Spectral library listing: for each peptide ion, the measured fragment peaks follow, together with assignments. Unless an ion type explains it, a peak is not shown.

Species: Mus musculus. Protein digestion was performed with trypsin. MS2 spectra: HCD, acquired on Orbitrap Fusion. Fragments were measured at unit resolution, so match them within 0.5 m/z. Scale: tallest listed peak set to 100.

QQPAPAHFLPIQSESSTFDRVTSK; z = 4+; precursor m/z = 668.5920
129.1	24	y1-H2O+ or b2++
239.2	14	b2-H2O+
240.1	25	b2-NH3+
257.1	20	b2+
337.1	8	b3-NH3+
356.8	41	b7-H2O++
408.2	8	b4-NH3+
416.3	7	y4-H2O+
430.4	35	b8-H2O++
522.3	9	b5+
561.4	26	y15+++
564.5	10	y10++
575.3	10	b6-H2O+
672.5	17	y12++
693.9	16	y18+++
727.6	12	y13-H2O++
736.6	23	y13++
750.1	77	y20+++
806.1	100	y22+++
841.6	93	y15++
898.2	27	y16++
953.5	9	y8+
971.7	25	y17++
1040.3	17	y18++ or y9+
1075.6	6	y19++
1123.9	5	y20++
1127.6	10	y10+
1128.6	6	y10+ 13C
1343.7	11	y12+
1344.7	6	y12+ 13C
Assignment confidence: near certain

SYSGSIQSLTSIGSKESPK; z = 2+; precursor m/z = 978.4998
129.1	28	y1-H2O+
136.1	34	imm Y
244.1	40	y2+
331.2	19	y3+
464.1	17	b5-H2O+
482.2	14	b5+
732.5	41	y7+
853.5	54	y17++
932.5	38	y9+
969.8	100	precursor-H2O++
1033.6	35	y10+
1146.8	33	y11+
1233.6	51	y12+
1234.7	20	y12+ 13C
1344.7	20	y13-NH3+
1361.8	41	y13+
1362.9	19	y13+ 13C
Assignment confidence: near certain

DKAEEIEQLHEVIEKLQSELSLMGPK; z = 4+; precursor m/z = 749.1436
129.1	96	y1-H2O+
147.1	12	y1+
226.1	59	b2-H2O+ or y2-H2O+
244.2	45	y2+ or b2+
301.2	22	y3+
315.2	28	b3+
432.2	9	y4+
444.2	14	b4+
573.3	10	b5+
597.4	20	b10++
632.4	24	y6+
647.0	34	y17+++
666.1	23	y12++
768.0	26	b13++
836.8	41	y15++
850.9	34	y22+++
894.1	100	y23+++
901.2	44	y16++
961.6	58	y9+
962.5	31	y9+ 13C
969.8	52	y17++
1056.7	15	b9+
1089.7	39	y10+
1090.6	28	y10+ 13C
1154.9	16	y20++
1202.7	18	y11+
1203.7	9	y11+ 13C
1211.4	11	y21++
Assignment confidence: near certain

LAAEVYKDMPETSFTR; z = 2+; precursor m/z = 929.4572
136.2	4	imm Y
157.1	9	a2+ or y1-H2O+
175.1	9	y1+
185.2	24	b2+
256.2	24	b3+
357.2	11	a4+
385.2	48	b4+
386.2	15	b4+ 13C
456.3	19	a5+
484.3	29	b5+
485.3	6	b5+ 13C
510.3	7	y4+
606.4	16	y10++
611.3	14	y5+
647.4	9	b6+
688.0	22	y11++
737.6	22	y12++
740.3	5	y6+
775.4	4	b7+
802.0	20	y13++
837.6	100	y7+ or y14++
890.5	26	b8+
920.8	21	precursor-H2O++
968.5	54	y8+
969.5	30	y8+ 13C
1021.6	19	b9+
1022.6	9	b9+ 13C
1083.6	81	y9+
1084.5	58	y9+ 13C
1211.6	57	y10+
1212.6	43	y10+ 13C
1374.7	63	y11+
1375.7	54	y11+ 13C
1473.6	7	y12+
1474.7	6	y12+ 13C
Assignment confidence: near certain

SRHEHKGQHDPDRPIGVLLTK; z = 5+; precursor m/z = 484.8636
129.2	100	y1-H2O+
147.2	25	y1+
244.2	16	b2+
248.2	19	y2+
381.2	26	b3+
388.3	15	b6++
405.2	61	b10+++
605.2	61	y11++
616.9	33	b16+++
647.2	28	b5+
775.5	9	b6+
804.6	6	a7+
924.7	10	b16++
974.3	11	b17++
1030.8	4	b18++
1212.5	3	b10+
1213.6	1	b10+ 13C
Assignment confidence: near certain

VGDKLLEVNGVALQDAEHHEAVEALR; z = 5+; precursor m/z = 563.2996
129.1	42	a2+
157.1	34	b2+
175.1	24	y1+
271.1	22	y2-NH3+
342.2	13	y3-NH3+
359.2	19	y3+
378.4	8	b7++
400.2	12	b4+
488.3	23	y4+
513.3	23	b5+
531.6	35	y9++
540.1	22	y14+++
658.4	23	y6+
689.0	90	y12++
753.1	86	y13++
755.4	43	b7+
756.5	27	b7+ 13C
809.7	48	y14++
845.1	100	y15++
854.5	15	b8+
923.2	18	y17++
924.5	26	y8+
925.5	19	y8+ 13C
980.4	7	y18++
1008.6	5	b10-NH3+
1025.5	17	b10+
1026.5	10	b10+ 13C
1061.6	13	y9+
1062.6	8	y9+ 13C
1190.7	4	y10+
1191.6	3	y10+ 13C
1261.7	3	y11+
Assignment confidence: near certain